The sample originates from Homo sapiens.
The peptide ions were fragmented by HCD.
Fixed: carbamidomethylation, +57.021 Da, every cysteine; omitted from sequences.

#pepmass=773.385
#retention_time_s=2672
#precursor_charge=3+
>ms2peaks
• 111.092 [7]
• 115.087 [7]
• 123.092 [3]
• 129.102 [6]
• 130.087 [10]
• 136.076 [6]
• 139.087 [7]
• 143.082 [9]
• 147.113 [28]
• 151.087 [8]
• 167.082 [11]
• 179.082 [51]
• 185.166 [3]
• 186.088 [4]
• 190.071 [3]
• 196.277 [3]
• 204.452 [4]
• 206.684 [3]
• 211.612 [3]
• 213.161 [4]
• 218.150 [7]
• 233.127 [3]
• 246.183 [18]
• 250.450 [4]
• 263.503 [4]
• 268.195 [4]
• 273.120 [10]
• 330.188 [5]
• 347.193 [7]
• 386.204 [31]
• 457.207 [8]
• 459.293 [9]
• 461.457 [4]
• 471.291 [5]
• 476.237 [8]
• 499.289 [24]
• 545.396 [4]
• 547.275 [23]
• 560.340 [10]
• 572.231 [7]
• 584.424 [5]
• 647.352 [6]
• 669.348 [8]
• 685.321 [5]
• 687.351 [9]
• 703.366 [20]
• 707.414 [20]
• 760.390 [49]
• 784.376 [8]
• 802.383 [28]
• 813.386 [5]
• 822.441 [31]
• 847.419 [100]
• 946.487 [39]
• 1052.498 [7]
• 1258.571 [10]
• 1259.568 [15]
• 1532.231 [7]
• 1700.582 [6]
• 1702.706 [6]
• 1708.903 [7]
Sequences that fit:
* ISGQIGMDPSSGQLVSGGVAEEAK at M+1 90%
Calculated mass: 2316.1267 Da | Matched intensity: 60% | Bonds covered: 14 of 23 | From protein: 2-iminobutanoate/2-iminopropanoate deaminase (RIDA, P52758) | Location: 33-56 | Organism: Homo sapiens | Precursor neutral mass: 2317.133 Da (M+1 peak)
Fragment matches:
* 129.102 = y1-H2O+
* 130.087 = y1-NH3+
* 147.113 = y1+
* 185.166 = int(LV-CO)
* 186.088 = int(GQ)
* 213.161 = int(LV)
* 218.150 = y2+
* 273.120 = int(SGQ)
* 347.193 = y3+
* 386.204 = b4+
* 457.207 = int(PSSGQ)
* 471.291 = a5+
* 476.237 = y4+
* 499.289 = b5+
* 547.275 = y5+
* 669.348 = b7-H2O+
* 687.351 = b7+
* 703.366 = y7+
* 760.390 = y8+
* 784.376 = b8-H2O+
* 802.383 = b8+
* 847.419 = y9+
* 946.487 = y10+
* 1258.571 = b13+
* 1259.568 = b13+ isotope